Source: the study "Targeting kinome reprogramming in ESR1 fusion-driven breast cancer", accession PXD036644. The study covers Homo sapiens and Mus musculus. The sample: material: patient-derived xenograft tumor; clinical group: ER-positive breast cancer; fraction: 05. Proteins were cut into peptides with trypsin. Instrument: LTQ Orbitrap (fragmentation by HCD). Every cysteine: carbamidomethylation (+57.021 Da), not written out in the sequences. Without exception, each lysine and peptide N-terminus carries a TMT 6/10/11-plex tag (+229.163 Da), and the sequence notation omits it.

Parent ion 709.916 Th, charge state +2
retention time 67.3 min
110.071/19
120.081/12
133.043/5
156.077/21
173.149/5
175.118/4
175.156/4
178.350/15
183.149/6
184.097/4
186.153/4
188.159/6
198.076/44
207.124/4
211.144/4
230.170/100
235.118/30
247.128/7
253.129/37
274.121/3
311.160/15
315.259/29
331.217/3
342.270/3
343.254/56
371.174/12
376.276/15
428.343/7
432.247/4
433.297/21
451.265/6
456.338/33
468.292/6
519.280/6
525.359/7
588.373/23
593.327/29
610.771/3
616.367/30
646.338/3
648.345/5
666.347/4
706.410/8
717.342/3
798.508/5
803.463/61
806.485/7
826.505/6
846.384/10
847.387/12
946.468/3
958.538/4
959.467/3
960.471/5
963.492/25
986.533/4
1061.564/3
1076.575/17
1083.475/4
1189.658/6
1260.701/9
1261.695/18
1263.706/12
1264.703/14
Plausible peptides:
- LLCPLCGK, probability 90%
Molecular formula: C57[13C]8H113N13[15N]2O15S2
Monoisotopic mass: 1417.8191 Da
Measured neutral mass: 1417.817 Da
What each peak is: 133.04 Imm-C(cam) | 183.15 internal PL-CO | 211.14 internal PL | 230.17 intact tag | 274.12 internal LC | 315.26 a(1) | 343.25 b(1) | 371.17 internal LCP | 376.28 y(1) | 428.34 a(2) | 433.30 y(2) | 456.34 b(2) | 588.37 a(3) | 593.33 y(3) | 616.37 b(3) | 706.41 y(4) | 798.51 a(5) | 803.46 y(5) | 826.51 b(5) | 946.47 y(6)-NH3 | 958.54 a(6) | 963.49 y(6) | 986.53 b(6) | 1076.58 y(7)